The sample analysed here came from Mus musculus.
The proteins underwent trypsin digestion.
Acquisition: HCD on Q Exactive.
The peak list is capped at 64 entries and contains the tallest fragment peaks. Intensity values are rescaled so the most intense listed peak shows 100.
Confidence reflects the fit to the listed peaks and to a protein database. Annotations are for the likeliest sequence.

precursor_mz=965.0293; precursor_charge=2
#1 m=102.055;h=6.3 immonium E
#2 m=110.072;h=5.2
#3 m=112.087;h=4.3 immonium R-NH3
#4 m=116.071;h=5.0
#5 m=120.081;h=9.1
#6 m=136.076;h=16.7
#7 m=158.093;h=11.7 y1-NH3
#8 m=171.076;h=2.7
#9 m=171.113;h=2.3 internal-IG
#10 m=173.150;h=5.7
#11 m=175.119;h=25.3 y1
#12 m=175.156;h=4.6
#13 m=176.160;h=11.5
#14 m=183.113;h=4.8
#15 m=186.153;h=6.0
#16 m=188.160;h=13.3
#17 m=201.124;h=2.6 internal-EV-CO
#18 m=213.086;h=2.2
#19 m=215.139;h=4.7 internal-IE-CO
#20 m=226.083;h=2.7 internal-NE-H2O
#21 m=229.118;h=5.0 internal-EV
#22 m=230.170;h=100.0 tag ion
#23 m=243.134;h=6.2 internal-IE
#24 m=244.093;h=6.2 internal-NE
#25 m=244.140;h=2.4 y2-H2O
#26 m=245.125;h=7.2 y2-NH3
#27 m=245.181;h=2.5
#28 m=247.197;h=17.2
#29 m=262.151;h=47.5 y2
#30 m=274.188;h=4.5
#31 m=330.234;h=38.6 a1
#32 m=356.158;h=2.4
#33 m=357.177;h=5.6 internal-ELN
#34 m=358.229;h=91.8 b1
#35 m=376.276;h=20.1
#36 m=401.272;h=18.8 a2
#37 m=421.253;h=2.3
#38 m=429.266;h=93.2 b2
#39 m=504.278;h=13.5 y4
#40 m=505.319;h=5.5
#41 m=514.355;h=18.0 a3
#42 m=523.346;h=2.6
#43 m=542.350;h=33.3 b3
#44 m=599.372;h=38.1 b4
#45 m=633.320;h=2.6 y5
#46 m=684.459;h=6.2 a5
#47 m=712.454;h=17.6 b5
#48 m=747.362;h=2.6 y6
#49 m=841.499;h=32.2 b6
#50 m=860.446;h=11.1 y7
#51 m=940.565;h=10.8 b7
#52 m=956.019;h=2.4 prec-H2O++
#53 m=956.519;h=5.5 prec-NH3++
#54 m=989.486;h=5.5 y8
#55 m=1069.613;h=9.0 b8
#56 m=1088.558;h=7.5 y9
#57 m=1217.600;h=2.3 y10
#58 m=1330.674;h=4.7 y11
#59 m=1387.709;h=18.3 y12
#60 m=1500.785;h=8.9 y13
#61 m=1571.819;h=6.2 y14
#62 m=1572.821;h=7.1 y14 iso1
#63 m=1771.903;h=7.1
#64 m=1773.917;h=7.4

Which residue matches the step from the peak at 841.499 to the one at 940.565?
Spacing 99.066 -> valine (V), residue mass 99.068.

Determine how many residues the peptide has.
Residue count: 15.

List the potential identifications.
1. [+229.1629]-QAIGIEVELNEIESR: almost certain

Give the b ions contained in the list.
b1, b2, b3, b4, b5, b6, b7 and b8.